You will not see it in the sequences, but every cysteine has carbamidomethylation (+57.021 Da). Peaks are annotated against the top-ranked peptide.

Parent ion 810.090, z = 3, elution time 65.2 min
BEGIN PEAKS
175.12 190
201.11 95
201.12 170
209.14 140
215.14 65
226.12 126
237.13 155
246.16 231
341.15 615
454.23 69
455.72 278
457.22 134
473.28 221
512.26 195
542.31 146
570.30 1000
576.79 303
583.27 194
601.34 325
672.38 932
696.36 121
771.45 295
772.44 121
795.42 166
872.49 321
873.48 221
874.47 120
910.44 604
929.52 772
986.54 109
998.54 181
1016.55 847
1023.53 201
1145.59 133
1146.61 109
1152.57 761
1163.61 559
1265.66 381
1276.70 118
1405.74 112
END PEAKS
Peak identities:
y1+: 175.12
y2+: 246.16
y4+: 473.28
y5+: 601.34
y6+: 672.38
y7+: 771.45
y8+: 872.49
y9+: 929.52
y10+: 1016.55
y11+: 1163.61
y12+: 1276.70
y13+: 1405.74
b2+: 237.13
b4+: 457.22
b5+: 570.30
b7+: 795.42
b8+: 910.44
b8++: 455.72
b9+: 1023.53
b9++: 512.26
b10+: 1152.57
b10++: 576.79
b11+: 1265.66
y10-H2O+: 998.54
y11-H2O+: 1145.59
a2+: 209.14
a5+: 542.31
internal TV: 201.12
internal PQ: 226.12
internal PQD: 341.15
internal LPQD: 454.23
internal PQDIEL: 696.36
Rank 1: HVGYLPQDIELFSGTVAQNIAR
Conf.: confident
Theoretical neutral mass: 2427.2547 Da | Share of listed intensity explained: 91% | Bond coverage: 17 of 21 | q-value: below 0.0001 | From protein: Type I protein secretion ATP-binding protein RsaD (rsaD, A0A0H3C5F7) | Organism: Caulobacter vibrioides

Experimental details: Sample origin: Caulobacter vibrioides. Sample details: strain: NA1000 derivative; material: cells; extract: anti-FLAG co-immunoprecipitation after formaldehyde crosslinking. For digestion, trypsin was used. Precursors were fragmented using HCD; instrument: Q Exactive Plus.